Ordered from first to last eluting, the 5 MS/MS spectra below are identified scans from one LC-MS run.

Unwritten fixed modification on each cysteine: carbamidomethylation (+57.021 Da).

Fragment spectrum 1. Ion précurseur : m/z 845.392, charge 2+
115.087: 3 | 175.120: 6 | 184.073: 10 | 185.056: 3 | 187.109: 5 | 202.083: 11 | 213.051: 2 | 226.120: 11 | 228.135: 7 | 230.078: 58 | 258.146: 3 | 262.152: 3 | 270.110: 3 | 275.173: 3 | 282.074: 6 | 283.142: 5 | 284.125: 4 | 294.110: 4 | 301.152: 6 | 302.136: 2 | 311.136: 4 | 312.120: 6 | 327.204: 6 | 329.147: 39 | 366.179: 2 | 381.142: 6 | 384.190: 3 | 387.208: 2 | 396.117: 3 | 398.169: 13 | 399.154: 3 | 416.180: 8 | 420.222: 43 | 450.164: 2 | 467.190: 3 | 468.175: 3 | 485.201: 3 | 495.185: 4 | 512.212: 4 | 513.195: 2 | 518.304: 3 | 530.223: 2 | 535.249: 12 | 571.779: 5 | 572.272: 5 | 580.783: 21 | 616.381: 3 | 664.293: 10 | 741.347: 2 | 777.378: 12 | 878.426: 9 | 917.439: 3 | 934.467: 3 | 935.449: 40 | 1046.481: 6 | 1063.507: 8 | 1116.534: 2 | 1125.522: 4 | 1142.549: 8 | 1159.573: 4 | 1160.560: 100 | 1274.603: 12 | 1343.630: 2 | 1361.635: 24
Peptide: NDVSNPQGTLQ(+0.98)DGTSR
Match probability: 99%
Matched intensity: 84%; Source protein: Alcohol dehydrogenase 1A (ADH1A, P07327); Species: Homo sapiens
Ion assignments:
115.087: 3 = ? | 175.120: 6 = y1+ | 184.073: 10 = ? | 185.056: 3 = ? | 187.109: 5 = int(VS) | 202.083: 11 = a2+ | 213.051: 2 = b2-NH3+ | 226.120: 11 = int(PQ) | 228.135: 7 = ? | 230.078: 58 = b2+ | 258.146: 3 = ? | 262.152: 3 = y2+ | 270.110: 3 = ? | 275.173: 3 = ? | 282.074: 6 = ? | 283.142: 5 = int(PQG) | 284.125: 4 = int(DVS-H2O) | 294.110: 4 = ? | 301.152: 6 = a3+ | 302.136: 2 = int(DVS) | 311.136: 4 = b3-H2O+ | 312.120: 6 = b3-NH3+ | 327.204: 6 = ? | 329.147: 39 = b3+ | 366.179: 2 = ? | 381.142: 6 = ? | 384.190: 3 = int(PQGT) | 387.208: 2 = ? | 396.117: 3 = ? | 398.169: 13 = b4-H2O+ | 399.154: 3 = b4-NH3+ | 416.180: 8 = b4+ | 420.222: 43 = y4+ | 450.164: 2 = ? | 467.190: 3 = ? | 468.175: 3 = ? | 485.201: 3 = ? | 495.185: 4 = ? | 512.212: 4 = b5-H2O+ | 513.195: 2 = b5-NH3+ | 518.304: 3 = ? | 530.223: 2 = b5+ | 535.249: 12 = y5+ | 571.779: 5 = y11-H2O++ | 572.272: 5 = y11-NH3++ | 580.783: 21 = y11++ | 616.381: 3 = ? | 664.293: 10 = y6+ | 741.347: 2 = ? | 777.378: 12 = y7+ | 878.426: 9 = y8+ | 917.439: 3 = y9-H2O+ | 934.467: 3 = ? | 935.449: 40 = y9+ | 1046.481: 6 = y10-NH3+ | 1063.507: 8 = y10+ | 1116.534: 2 = ? | 1125.522: 4 = ? | 1142.549: 8 = y11-H2O+ | 1159.573: 4 = ? | 1160.560: 100 = y11+ | 1274.603: 12 = y12+ | 1343.630: 2 = y13-H2O+ | 1361.635: 24 = y13+

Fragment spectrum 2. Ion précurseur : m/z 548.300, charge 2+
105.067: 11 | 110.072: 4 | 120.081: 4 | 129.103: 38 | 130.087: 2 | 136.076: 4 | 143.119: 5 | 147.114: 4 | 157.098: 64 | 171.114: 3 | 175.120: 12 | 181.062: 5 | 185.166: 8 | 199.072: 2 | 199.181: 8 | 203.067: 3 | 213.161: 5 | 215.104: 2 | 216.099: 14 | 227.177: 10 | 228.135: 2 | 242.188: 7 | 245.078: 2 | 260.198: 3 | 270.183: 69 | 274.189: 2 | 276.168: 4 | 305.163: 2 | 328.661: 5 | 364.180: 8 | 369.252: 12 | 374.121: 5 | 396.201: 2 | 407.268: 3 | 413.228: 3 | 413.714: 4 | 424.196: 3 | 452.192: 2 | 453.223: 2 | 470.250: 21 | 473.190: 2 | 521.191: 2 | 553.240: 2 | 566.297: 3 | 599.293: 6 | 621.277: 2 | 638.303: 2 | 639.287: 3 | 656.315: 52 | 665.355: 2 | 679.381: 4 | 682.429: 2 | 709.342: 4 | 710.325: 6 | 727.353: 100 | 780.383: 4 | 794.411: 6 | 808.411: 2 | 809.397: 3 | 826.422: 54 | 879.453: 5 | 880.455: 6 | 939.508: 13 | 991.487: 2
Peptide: (+43.01)-LLVAGEGHTR
Match probability: 99%
Matched intensity: 79%; Source protein: Alanine aminotransferase 1 (GPT, P24298); Species: Homo sapiens
Ion assignments:
105.067: 11 = ? | 110.072: 4 = imm. H | 120.081: 4 = ? | 129.103: 38 = a1+ | 130.087: 2 = ? | 136.076: 4 = ? | 143.119: 5 = int(VA-CO) | 147.114: 4 = ? | 157.098: 64 = b1+ | 171.114: 3 = int(VA) | 175.120: 12 = y1+ | 181.062: 5 = ? | 185.166: 8 = int(LV-CO) | 199.072: 2 = ? | 199.181: 8 = ? | 203.067: 3 = ? | 213.161: 5 = int(LV) | 215.104: 2 = ? | 216.099: 14 = ? | 227.177: 10 = ? | 228.135: 2 = int(VAG) | 242.188: 7 = a2+ | 245.078: 2 = ? | 260.198: 3 = ? | 270.183: 69 = b2+ | 274.189: 2 = ? | 276.168: 4 = y2+ | 305.163: 2 = ? | 328.661: 5 = y6++ | 364.180: 8 = y7++ | 369.252: 12 = b3+ | 374.121: 5 = ? | 396.201: 2 = y3-NH3+ | 407.268: 3 = ? | 413.228: 3 = y3+ | 413.714: 4 = y8++ | 424.196: 3 = ? | 452.192: 2 = ? | 453.223: 2 = y4-NH3+ | 470.250: 21 = y4+ | 473.190: 2 = ? | 521.191: 2 = ? | 553.240: 2 = ? | 566.297: 3 = ? | 599.293: 6 = y5+ | 621.277: 2 = ? | 638.303: 2 = y6-H2O+ | 639.287: 3 = y6-NH3+ | 656.315: 52 = y6+ | 665.355: 2 = ? | 679.381: 4 = ? | 682.429: 2 = ? | 709.342: 4 = y7-H2O+ | 710.325: 6 = y7-NH3+ | 727.353: 100 = y7+ | 780.383: 4 = ? | 794.411: 6 = ? | 808.411: 2 = y8-H2O+ | 809.397: 3 = y8-NH3+ | 826.422: 54 = y8+ | 879.453: 5 = ? | 880.455: 6 = ? | 939.508: 13 = y9+ | 991.487: 2 = ?

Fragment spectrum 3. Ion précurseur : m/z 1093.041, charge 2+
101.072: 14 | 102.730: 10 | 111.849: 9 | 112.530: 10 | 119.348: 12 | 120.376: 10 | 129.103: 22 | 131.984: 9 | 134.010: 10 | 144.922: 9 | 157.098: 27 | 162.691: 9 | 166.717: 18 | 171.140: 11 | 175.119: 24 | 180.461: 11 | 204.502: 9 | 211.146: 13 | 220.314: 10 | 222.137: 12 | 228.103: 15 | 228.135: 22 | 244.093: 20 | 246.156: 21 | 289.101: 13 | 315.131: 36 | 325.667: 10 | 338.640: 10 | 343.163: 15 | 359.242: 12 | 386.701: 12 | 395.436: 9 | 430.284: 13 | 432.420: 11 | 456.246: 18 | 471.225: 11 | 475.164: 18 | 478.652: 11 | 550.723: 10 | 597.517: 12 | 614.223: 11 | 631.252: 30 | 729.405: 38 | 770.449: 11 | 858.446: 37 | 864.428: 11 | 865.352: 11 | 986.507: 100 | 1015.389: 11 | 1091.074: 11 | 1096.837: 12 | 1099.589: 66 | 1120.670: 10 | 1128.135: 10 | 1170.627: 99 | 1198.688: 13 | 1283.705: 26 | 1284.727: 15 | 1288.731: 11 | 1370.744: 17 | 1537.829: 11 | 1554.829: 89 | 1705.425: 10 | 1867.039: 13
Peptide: (+43.01)-IADQCPSSLAIQENANALAR
Match probability: 99%
Matched intensity: 64%; Source protein: Fructose-bisphosphate aldolase B (ALDOB, P05062); Species: Homo sapiens
Ion assignments:
101.072: 14 = imm. Q | 102.730: 10 = ? | 111.849: 9 = ? | 112.530: 10 = ? | 119.348: 12 = ? | 120.376: 10 = ? | 129.103: 22 = a1+ | 131.984: 9 = ? | 134.010: 10 = ? | 144.922: 9 = ? | 157.098: 27 = b1+ | 162.691: 9 = ? | 166.717: 18 = ? | 171.140: 11 = ? | 175.119: 24 = y1+ | 180.461: 11 = ? | 204.502: 9 = ? | 211.146: 13 = ? | 220.314: 10 = ? | 222.137: 12 = ? | 228.103: 15 = ? | 228.135: 22 = b2+ | 244.093: 20 = int(DQ) | 246.156: 21 = y2+ | 289.101: 13 = ? | 315.131: 36 = int(ADQ) | 325.667: 10 = ? | 338.640: 10 = ? | 343.163: 15 = b3+ | 359.242: 12 = y3+ | 386.701: 12 = ? | 395.436: 9 = ? | 430.284: 13 = y4+ | 432.420: 11 = ? | 456.246: 18 = int(PSSLA) | 471.225: 11 = b4+ | 475.164: 18 = int(ADQC) | 478.652: 11 = ? | 550.723: 10 = ? | 597.517: 12 = ? | 614.223: 11 = b5-NH3+ | 631.252: 30 = b5+ | 729.405: 38 = y7+ | 770.449: 11 = ? | 858.446: 37 = y8+ | 864.428: 11 = ? | 865.352: 11 = ? | 986.507: 100 = y9+ | 1015.389: 11 = ? | 1091.074: 11 = ? | 1096.837: 12 = ? | 1099.589: 66 = y10+ | 1120.670: 10 = ? | 1128.135: 10 = ? | 1170.627: 99 = y11+ | 1198.688: 13 = ? | 1283.705: 26 = y12+ | 1284.727: 15 = ? | 1288.731: 11 = ? | 1370.744: 17 = y13+ | 1537.829: 11 = ? | 1554.829: 89 = y15+ | 1705.425: 10 = ? | 1867.039: 13 = ?

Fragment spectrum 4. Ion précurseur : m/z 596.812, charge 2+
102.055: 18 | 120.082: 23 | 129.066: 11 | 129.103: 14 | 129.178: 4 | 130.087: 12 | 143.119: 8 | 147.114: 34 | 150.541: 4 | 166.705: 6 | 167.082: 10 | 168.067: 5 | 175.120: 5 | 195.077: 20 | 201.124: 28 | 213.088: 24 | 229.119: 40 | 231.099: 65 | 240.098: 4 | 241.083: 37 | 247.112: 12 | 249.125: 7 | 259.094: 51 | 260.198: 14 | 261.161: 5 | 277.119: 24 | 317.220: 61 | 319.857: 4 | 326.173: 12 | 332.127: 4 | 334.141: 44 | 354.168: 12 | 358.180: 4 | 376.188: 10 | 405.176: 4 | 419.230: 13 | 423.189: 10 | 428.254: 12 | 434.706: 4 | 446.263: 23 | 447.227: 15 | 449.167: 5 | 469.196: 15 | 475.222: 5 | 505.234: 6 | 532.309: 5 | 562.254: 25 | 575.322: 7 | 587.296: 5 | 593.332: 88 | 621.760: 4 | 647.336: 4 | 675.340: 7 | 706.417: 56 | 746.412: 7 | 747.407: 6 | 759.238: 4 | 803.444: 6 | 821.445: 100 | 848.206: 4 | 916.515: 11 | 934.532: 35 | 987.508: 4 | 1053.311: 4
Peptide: EQ(+0.98)IDIFEGIK
Match probability: 99%
Matched intensity: 77%; Source protein: Succinate--CoA ligase [GDP-forming] subunit beta, mitochondrial (SUCLG2, Q96I99); Species: Homo sapiens
Ion assignments:
102.055: 18 = a1+ | 120.082: 23 = imm. F | 129.066: 11 = ? | 129.103: 14 = y1-H2O+ | 129.178: 4 = ? | 130.087: 12 = y1-NH3+ | 143.119: 8 = ? | 147.114: 34 = y1+ | 150.541: 4 = ? | 166.705: 6 = ? | 167.082: 10 = ? | 168.067: 5 = ? | 175.120: 5 = ? | 195.077: 20 = ? | 201.124: 28 = int(ID-CO) | 213.088: 24 = ? | 229.119: 40 = int(ID) | 231.099: 65 = a2+ | 240.098: 4 = ? | 241.083: 37 = b2-H2O+ | 247.112: 12 = ? | 249.125: 7 = int(FE-CO) | 259.094: 51 = b2+ | 260.198: 14 = y2+ | 261.161: 5 = int(IF) | 277.119: 24 = int(FE) | 317.220: 61 = y3+ | 319.857: 4 = ? | 326.173: 12 = ? | 332.127: 4 = ? | 334.141: 44 = int(FEG) | 354.168: 12 = b3-H2O+ | 358.180: 4 = ? | 376.188: 10 = int(DIF) | 405.176: 4 = ? | 419.230: 13 = ? | 423.189: 10 = ? | 428.254: 12 = y4-H2O+ | 434.706: 4 = ? | 446.263: 23 = y4+ | 447.227: 15 = int(IFEG) | 449.167: 5 = ? | 469.196: 15 = b4-H2O+ | 475.222: 5 = ? | 505.234: 6 = int(DIFE) | 532.309: 5 = ? | 562.254: 25 = ? | 575.322: 7 = y5-H2O+ | 587.296: 5 = ? | 593.332: 88 = y5+ | 621.760: 4 = ? | 647.336: 4 = ? | 675.340: 7 = ? | 706.417: 56 = y6+ | 746.412: 7 = ? | 747.407: 6 = ? | 759.238: 4 = ? | 803.444: 6 = ? | 821.445: 100 = y7+ | 848.206: 4 = ? | 916.515: 11 = y8-H2O+ | 934.532: 35 = y8+ | 987.508: 4 = ? | 1053.311: 4 = ?

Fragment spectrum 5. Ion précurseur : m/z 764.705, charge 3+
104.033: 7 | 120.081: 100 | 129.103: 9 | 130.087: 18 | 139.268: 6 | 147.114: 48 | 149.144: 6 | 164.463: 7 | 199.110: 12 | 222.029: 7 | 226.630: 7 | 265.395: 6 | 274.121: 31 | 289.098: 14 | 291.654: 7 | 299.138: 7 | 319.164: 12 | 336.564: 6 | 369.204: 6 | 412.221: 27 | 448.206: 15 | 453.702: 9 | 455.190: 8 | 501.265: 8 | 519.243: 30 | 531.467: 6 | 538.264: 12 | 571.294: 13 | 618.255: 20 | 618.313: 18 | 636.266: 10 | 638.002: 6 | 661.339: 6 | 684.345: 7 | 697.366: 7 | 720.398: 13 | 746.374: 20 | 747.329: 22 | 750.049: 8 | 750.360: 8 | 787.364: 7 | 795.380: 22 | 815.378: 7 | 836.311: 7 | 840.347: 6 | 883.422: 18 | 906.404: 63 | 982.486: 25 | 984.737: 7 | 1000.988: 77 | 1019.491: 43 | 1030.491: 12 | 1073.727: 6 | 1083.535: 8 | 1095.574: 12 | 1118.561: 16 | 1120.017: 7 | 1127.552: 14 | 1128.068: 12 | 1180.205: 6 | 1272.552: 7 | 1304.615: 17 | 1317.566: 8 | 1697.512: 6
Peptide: (+43.01)-TFPTVNPSTGEVICQVAEGDK
Match probability: 99%
Matched intensity: 62%; Source protein: Aldehyde dehydrogenase, mitochondrial (ALDH2, P05091); Species: Homo sapiens
Ion assignments:
104.033: 7 = ? | 120.081: 100 = imm. F | 129.103: 9 = y1-H2O+ | 130.087: 18 = y1-NH3+ | 139.268: 6 = ? | 147.114: 48 = y1+ | 149.144: 6 = ? | 164.463: 7 = ? | 199.110: 12 = int(PT) | 222.029: 7 = ? | 226.630: 7 = ? | 265.395: 6 = ? | 274.121: 31 = b2-H2O+ | 289.098: 14 = int(CQ) | 291.654: 7 = ? | 299.138: 7 = int(NPS) | 319.164: 12 = y3+ | 336.564: 6 = ? | 369.204: 6 = ? | 412.221: 27 = int(PTVN) | 448.206: 15 = y4+ | 453.702: 9 = y8++ | 455.190: 8 = ? | 501.265: 8 = ? | 519.243: 30 = y5+ | 531.467: 6 = ? | 538.264: 12 = ? | 571.294: 13 = b5-H2O+ | 618.255: 20 = ? | 618.313: 18 = y6+ | 636.266: 10 = ? | 638.002: 6 = ? | 661.339: 6 = ? | 684.345: 7 = ? | 697.366: 7 = ? | 720.398: 13 = ? | 746.374: 20 = y7+ | 747.329: 22 = ? | 750.049: 8 = ? | 750.360: 8 = ? | 787.364: 7 = ? | 795.380: 22 = y15++ | 815.378: 7 = ? | 836.311: 7 = ? | 840.347: 6 = ? | 883.422: 18 = ? | 906.404: 63 = y8+ | 982.486: 25 = ? | 984.737: 7 = ? | 1000.988: 77 = y19++ | 1019.491: 43 = y9+ | 1030.491: 12 = ? | 1073.727: 6 = ? | 1083.535: 8 = ? | 1095.574: 12 = ? | 1118.561: 16 = y10+ | 1120.017: 7 = ? | 1127.552: 14 = ? | 1128.068: 12 = ? | 1180.205: 6 = ? | 1272.552: 7 = ? | 1304.615: 17 = y12+ | 1317.566: 8 = ? | 1697.512: 6 = ?

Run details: Source species: Homo sapiens. The sample: clinical group: histologically normal; time: adult; material: liver; extract: basic reversed-phase peptide fractionation; method: basic reversed-phase fractionation, LTQ Orbitrap Velos; fraction: 05. Digestion protease: trypsin. Fragmentation was carried out by HCD.